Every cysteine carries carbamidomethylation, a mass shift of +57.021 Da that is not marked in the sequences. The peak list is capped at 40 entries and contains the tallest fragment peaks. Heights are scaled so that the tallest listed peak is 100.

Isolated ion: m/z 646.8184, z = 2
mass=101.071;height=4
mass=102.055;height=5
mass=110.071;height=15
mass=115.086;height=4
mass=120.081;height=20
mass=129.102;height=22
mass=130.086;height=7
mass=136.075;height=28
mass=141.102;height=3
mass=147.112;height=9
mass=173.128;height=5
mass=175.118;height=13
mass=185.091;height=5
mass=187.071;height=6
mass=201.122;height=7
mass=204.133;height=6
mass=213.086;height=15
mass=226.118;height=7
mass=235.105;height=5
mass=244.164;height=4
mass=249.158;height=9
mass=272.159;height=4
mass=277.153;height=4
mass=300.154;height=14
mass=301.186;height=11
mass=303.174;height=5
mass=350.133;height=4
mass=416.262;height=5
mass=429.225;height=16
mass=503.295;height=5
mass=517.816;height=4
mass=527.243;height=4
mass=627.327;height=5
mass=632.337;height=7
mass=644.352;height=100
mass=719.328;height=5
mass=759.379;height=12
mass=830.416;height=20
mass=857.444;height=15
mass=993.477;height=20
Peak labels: y1 at 175.118 | y2 at 303.174 | y3 at 416.262 | y5 at 644.352 | y6 at 759.379 | y7 at 830.416 | y8 at 993.477 | b2 at 187.071 | b3 at 300.154 | y5-17 at 627.327 | a3 at 272.159 | int DP-28 at 185.091 | int DP at 213.086 | int YA at 235.105 | int IY-28 at 249.158 | int IY at 277.153 | int YAD at 350.133 | imm Q at 101.071 | imm Y at 136.075
Call: ADIYADPMLQR
P(correct): 0.99
Cleavages seen: 8 of 10; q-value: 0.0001; Measured neutral mass: 1291.622 Da

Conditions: The study's record names Aedes aegypti and Dengue virus. For digestion, trypsin was used.